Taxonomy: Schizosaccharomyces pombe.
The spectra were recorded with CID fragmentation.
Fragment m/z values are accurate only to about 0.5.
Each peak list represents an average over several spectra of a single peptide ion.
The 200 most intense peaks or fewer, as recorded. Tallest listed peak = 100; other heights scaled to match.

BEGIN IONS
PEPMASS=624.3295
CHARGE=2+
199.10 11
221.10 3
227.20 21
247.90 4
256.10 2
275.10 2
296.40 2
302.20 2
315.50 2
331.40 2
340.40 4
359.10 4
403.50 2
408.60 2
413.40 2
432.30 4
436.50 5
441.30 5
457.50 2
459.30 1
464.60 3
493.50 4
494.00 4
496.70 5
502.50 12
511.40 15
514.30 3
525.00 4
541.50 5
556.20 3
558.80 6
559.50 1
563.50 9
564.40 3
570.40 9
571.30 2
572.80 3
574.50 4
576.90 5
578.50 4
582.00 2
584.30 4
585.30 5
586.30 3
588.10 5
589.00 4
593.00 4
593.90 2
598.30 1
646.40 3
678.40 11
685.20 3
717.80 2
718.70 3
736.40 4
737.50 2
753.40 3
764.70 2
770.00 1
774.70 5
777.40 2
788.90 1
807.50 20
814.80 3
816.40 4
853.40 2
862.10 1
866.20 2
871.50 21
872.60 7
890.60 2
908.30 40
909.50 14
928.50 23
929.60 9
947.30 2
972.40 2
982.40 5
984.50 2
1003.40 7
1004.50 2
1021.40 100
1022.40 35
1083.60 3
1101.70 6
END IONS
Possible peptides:
#1 LILTEDWETK (0.99)
Modified residues: none
Elemental formula: C57H90N12O19
Intensity explained: 59%
Bonds covered: 7 of 9
Protein match: Pof6 interactor protein 1 (sip1, O42998)
Protein positions: 1564-1573
Order not shown by the fragments: E8-T9
What each peak is: 1021.40 [y8] | 908.30 [y7] | 1022.40 [y8 isotope] | 871.50 [b7] | 227.20 [b2] | 807.50 [y6] | 511.40 [y8++] | 502.50 [y8-H2O++] | 678.40 [y5] | 199.10 [a2] | 570.40 [b5] | 563.50 [y4] | 872.60 [b7 isotope] | 1101.70 [b9] | 441.30 [b4] | 340.40 [b3] | 564.40 [y4 isotope] | 1083.60 [b9-H2O] | 853.40 [b7-H2O] | 571.30 [b5 isotope]